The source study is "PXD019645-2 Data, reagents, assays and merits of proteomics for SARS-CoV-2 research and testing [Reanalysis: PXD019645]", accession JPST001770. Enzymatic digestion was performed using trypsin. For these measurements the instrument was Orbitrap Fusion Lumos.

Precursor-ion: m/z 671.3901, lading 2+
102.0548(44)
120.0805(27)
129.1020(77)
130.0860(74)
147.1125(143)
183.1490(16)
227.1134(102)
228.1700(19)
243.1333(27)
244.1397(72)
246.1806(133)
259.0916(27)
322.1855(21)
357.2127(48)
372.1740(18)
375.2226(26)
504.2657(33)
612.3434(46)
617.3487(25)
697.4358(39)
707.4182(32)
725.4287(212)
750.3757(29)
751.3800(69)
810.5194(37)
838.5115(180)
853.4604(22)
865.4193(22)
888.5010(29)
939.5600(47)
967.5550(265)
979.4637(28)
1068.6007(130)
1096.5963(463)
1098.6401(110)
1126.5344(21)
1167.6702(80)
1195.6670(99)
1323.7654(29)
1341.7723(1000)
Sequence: SRPIASILEEVK, 99%
Formula: C59H104N16O19; Calculated mass: 1340.7664 Da; Share of listed intensity explained: 93%; Bond coverage: 8 of 11; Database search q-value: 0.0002; Residues the ladder does not order: S1-R2, P3-I4, A5-S6
Peak annotations:
| m/z | ion |
|---|---|
| 1341.7723 | precursor |
| 1096.5963 | b10 |
| 967.5550 | b9 |
| 725.4287 | b7 |
| 838.5115 | b8 |
| 147.1125 | y1 |
| 246.1806 | y2 |
| 1068.6007 | a10 |
| 1098.6401 | y10 |
| 227.1134 | b2-NH3 |
| 1195.6670 | b11 |
| 1167.6702 | a11 |
| 129.1020 | y1-H2O |
| 130.0860 | y1-NH3 |
| 244.1397 | b2 |
| 357.2127 | y3-H2O |
| 939.5600 | a9 |
| 612.3434 | b6 |
| 102.0548 | imm E |
| 697.4358 | a7 |
| 810.5194 | a8 |
| 504.2657 | y4 |
| 707.4182 | b7-H2O |
| 888.5010 | y8 |
| 259.0916 | internal EE |
| 243.1333 | internal LE |
| 375.2226 | y3 |
| 617.3487 | y5 |
| 228.1700 | y2-H2O |
| 372.1740 | internal LEE |